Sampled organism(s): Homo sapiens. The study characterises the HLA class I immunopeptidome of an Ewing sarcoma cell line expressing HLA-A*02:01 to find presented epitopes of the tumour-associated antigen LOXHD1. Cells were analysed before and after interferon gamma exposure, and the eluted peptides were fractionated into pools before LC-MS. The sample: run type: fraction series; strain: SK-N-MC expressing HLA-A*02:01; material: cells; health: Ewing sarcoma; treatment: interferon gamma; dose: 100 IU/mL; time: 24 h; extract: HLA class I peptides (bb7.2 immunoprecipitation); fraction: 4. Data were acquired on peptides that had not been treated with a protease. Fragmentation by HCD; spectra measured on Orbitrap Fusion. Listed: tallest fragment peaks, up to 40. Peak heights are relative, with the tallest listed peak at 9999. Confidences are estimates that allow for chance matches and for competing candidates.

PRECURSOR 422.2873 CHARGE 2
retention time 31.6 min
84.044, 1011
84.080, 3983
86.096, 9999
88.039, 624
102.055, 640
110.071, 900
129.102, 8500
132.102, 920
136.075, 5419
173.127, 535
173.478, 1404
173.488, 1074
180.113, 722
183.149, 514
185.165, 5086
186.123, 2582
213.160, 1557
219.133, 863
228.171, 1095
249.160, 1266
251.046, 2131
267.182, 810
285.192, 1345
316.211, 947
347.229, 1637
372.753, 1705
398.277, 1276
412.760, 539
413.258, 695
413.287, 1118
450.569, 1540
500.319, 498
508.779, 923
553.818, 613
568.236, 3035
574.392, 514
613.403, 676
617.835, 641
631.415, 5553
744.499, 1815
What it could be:
1. VLGKVKSL (confidence 0.99)
Modifications: none | Chemical formula: C39H74N10O10 | Mass error: +1.3 ppm | Intensity explained: 56% | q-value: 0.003 | From protein: Arrestin domain-containing protein 3 (ARRDC3, Q96B67) | Residues: 2-9 | Taxon: Homo sapiens | Order taken from the database: none
Assigned peaks:
84.044, 1011 [unassigned]
84.080, 3983 [imm K-NH3]
86.096, 9999 [imm L/I]
88.039, 624 [unassigned]
102.055, 640 [unassigned]
110.071, 900 [unassigned]
129.102, 8500 [unassigned]
132.102, 920 [y1]
136.075, 5419 [unassigned]
173.127, 535 [unassigned]
173.478, 1404 [unassigned]
173.488, 1074 [unassigned]
180.113, 722 [unassigned]
183.149, 514 [unassigned]
185.165, 5086 [a2]
186.123, 2582 [int GK]
213.160, 1557 [b2]
219.133, 863 [y2]
228.171, 1095 [int KV]
249.160, 1266 [unassigned]
251.046, 2131 [unassigned]
267.182, 810 [unassigned]
285.192, 1345 [int GKV]
316.211, 947 [y6++]
347.229, 1637 [y3]
372.753, 1705 [y7++]
398.277, 1276 [b4]
412.760, 539 [unassigned]
413.258, 695 [unassigned]
413.287, 1118 [int GKVK]
450.569, 1540 [unassigned]
500.319, 498 [unassigned]
508.779, 923 [unassigned]
553.818, 613 [unassigned]
568.236, 3035 [unassigned]
574.392, 514 [y5]
613.403, 676 [y6-H2O]
617.835, 641 [unassigned]
631.415, 5553 [y6]
744.499, 1815 [y7]